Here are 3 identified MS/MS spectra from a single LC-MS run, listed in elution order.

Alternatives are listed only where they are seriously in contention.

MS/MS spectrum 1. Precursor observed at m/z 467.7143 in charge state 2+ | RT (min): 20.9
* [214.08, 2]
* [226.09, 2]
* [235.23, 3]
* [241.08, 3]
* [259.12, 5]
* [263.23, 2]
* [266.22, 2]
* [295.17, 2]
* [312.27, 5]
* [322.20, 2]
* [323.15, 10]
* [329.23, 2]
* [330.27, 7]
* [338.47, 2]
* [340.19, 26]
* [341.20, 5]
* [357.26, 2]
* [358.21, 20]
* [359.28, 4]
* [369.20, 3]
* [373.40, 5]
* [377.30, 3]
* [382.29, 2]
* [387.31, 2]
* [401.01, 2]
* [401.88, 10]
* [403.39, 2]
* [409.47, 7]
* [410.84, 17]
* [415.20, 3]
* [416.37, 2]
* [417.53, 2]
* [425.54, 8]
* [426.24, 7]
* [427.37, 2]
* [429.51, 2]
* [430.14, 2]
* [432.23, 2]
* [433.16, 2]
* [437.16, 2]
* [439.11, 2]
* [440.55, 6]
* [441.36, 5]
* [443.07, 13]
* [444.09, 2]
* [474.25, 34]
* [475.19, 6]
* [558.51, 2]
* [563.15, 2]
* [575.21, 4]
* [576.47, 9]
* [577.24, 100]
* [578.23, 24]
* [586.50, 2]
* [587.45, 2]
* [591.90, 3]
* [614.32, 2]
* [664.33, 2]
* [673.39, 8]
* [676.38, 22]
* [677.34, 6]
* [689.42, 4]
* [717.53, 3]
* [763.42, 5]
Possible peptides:
  GGGSVCPVCR (very likely)
From protein: E3 ubiquitin-protein ligase TRIM21 (TRIM21, P19474)
Peak assignments:
- 241.08: b4-H2O
- 259.12: b4
- 340.19: b5-H2O
- 358.21: b5
- 377.30: y3
- 401.88: y8-H2O++
- 410.84: y8++
- 474.25: y4
- 475.19: y4 13C
- 577.24: y5
- 578.23: y5 13C
- 676.38: y6
- 677.34: y6 13C
- 763.42: y7

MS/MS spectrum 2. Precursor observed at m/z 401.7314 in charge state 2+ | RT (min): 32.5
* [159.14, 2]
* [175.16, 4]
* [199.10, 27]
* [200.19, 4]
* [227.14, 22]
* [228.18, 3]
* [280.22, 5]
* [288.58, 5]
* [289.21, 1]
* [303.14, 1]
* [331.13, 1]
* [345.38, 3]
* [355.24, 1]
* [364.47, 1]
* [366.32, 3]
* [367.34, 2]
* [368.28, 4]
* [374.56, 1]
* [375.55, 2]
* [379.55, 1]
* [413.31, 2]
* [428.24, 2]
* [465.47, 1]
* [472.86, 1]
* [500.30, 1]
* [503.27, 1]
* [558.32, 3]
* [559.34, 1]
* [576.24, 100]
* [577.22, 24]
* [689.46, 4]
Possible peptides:
  LLCQGLR (very likely)
From protein: NACHT, LRR and PYD domains-containing protein 12 (NLRP12, P59046)
Peak assignments:
- 175.16: y1
- 199.10: a2
- 227.14: b2
- 558.32: y5-H2O
- 576.24: y5
- 577.22: y5 13C
- 689.46: y6

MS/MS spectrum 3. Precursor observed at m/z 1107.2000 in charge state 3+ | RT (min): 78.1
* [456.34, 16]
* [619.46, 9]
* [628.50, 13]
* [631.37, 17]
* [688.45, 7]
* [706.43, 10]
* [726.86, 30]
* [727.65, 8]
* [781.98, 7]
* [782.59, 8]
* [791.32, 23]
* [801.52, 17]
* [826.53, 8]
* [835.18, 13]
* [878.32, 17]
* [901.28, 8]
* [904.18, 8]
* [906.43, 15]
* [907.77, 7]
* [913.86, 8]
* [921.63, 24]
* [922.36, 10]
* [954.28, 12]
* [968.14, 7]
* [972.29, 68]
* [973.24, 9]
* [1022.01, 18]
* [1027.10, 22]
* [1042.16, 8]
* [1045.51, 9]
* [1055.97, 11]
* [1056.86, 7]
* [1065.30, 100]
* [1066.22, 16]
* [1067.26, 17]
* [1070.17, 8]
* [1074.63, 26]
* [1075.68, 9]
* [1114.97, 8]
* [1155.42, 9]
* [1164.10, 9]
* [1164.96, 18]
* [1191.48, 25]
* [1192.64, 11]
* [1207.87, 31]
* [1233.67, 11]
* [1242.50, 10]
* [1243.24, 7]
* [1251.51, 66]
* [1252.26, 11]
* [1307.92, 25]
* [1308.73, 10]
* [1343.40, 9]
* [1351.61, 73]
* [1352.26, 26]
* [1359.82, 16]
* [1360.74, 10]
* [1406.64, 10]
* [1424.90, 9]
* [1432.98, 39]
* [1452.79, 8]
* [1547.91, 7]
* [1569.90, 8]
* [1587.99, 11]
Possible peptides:
  [-17.0265]-QSSGLYSLSSVVSVTSSSQPVTCNVAHPATNTK (very likely)
Peak assignments:
- 456.34: b5
- 619.46: b6
- 631.37: y6
- 688.45: b7-H2O
- 706.43: b7
- 726.86: y14++
- 878.32: y17++ or a9
- 901.28: y27+++
- 906.43: b9
- 921.63: y18++
- 972.29: y19++
- 1065.30: y21++
- 1114.97: y22++
- 1155.42: y11 or y23-H2O++
- 1164.10: y23++
- 1191.48: b12 or b24++
- 1207.87: y24++
- 1251.51: y25++
- 1307.92: y26++
- 1351.61: y27++
- 1432.98: y28++
- 1452.79: y14
- 1547.91: b16-H2O

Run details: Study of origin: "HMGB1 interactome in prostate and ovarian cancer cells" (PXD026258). Sample species: Homo sapiens. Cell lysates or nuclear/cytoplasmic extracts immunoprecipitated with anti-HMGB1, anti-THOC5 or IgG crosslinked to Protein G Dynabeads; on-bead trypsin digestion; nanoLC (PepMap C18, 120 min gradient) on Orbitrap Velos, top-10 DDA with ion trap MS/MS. Sample conditions: material: cancer cells. Protease: trypsin. Acquisition: CID on LTQ Orbitrap Velos. Fragment masses are of low resolution, good to about 0.5 m/z.